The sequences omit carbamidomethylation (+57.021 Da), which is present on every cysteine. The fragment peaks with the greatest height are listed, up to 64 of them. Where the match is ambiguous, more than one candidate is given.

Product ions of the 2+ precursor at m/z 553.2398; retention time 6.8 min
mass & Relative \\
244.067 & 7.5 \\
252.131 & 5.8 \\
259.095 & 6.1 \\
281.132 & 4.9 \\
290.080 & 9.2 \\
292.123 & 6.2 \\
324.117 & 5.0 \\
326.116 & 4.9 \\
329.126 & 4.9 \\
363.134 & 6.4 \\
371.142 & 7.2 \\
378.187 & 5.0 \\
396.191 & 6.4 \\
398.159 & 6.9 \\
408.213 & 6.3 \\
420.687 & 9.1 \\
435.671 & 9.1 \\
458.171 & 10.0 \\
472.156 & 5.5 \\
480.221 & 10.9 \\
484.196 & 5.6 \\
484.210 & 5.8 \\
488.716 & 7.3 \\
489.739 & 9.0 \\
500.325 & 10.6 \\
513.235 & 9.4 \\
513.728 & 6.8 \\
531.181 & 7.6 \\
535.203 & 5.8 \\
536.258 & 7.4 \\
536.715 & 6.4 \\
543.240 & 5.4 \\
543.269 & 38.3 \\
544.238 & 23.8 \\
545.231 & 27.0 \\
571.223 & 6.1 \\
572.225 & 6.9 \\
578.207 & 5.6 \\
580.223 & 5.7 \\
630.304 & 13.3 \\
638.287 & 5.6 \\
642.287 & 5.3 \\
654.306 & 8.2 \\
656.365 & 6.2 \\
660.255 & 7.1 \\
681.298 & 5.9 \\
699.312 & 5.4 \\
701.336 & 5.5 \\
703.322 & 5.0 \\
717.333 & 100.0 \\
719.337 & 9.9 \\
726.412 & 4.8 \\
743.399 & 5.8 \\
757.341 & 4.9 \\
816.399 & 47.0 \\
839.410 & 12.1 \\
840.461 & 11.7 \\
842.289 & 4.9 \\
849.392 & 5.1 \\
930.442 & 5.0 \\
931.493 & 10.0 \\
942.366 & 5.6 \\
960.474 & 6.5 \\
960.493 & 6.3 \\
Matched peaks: 290.080 b2, 371.142 b3-H2O, 458.171 b4-H2O, 472.156 int(SSHC), 484.196 int(SHCV), 488.716 y8++, 543.269 y4, 544.238 prec-H2O++, 630.304 y5, 717.333 y6, 816.399 y7, 842.289 b7-H2O
Hits: {"ECVSSHCVK": "99%"}
Molecular formula: C43H72N14O16S2
Calculated monoisotopic mass: 1104.4692 Da
Error: -3.8 ppm
Share of listed intensity explained: 42%
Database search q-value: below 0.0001
Protein match: SH3 domain-containing protein 19 (SH3D19, Q5HYK7)
Organism: Homo sapiens
Observed mass: 1104.465 Da
Order not fixed by the main ion series: H6-K9

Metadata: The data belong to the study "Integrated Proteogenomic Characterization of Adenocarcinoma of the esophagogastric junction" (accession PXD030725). Origin (species): Homo sapiens. Conditions of this sample: material: esophagogastric junction tissue. Proteolysis was carried out with trypsin. The peptides were measured on autoflex.